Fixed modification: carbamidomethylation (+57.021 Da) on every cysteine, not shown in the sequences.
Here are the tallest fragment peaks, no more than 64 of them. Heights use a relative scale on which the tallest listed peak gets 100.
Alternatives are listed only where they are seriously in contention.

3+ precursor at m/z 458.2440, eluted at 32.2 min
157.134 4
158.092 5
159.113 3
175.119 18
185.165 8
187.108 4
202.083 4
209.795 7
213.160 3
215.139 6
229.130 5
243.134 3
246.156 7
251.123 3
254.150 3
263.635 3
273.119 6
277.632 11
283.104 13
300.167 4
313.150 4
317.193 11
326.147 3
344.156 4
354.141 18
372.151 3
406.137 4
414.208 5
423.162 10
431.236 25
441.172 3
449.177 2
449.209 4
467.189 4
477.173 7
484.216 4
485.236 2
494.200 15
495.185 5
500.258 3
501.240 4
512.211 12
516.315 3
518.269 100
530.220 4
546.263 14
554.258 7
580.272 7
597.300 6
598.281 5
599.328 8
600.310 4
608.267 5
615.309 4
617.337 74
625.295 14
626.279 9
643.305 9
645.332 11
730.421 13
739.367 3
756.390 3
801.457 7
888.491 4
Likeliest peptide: [Formyl]-ITGNASAIVSNAAR
Posterior probability: 0.35
Competing matches: IT[Formyl]GNASAIVSNAAR 0.35
Localization is not certain.
Annotation for the first candidate:
158.092: y1-NH3
159.113: internal VS-CO
175.119: y1
185.165: internal IV-CO
187.108: internal VS
202.083: internal SN
213.160: internal IV
215.139: a2
229.130: y2-NH3
243.134: b2
246.156: y2
251.123: y5-NH3^2
273.119: internal TGN
300.167: y3-NH3
317.193: y3
344.156: internal TGNA
414.208: y4-NH3
431.236: y4
485.236: b5
500.258: y5-H2O
501.240: y5-NH3
518.269: y5
554.258: b6-H2O
599.328: y6-H2O
600.310: y6-NH3
615.309: a7
617.337: y6
625.295: b7-H2O
626.279: b7-NH3
643.305: b7
730.421: y7
739.367: b8-NH3
756.390: b8
801.457: y8
888.491: y9

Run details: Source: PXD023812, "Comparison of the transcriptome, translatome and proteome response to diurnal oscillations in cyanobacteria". The sample material stems from Synechocystis sp. PCC 6803 substr. GT-I. Conditions of this sample: strain: PCC 6803 substrain GT-I; material: cells; medium: BG-11; setting: turbidostat photobioreactor, artificial day-night light regime, 7% CO2. Protease used: trypsin. The peptide ions were fragmented by HCD; the mass spectrometer was Q Exactive HF.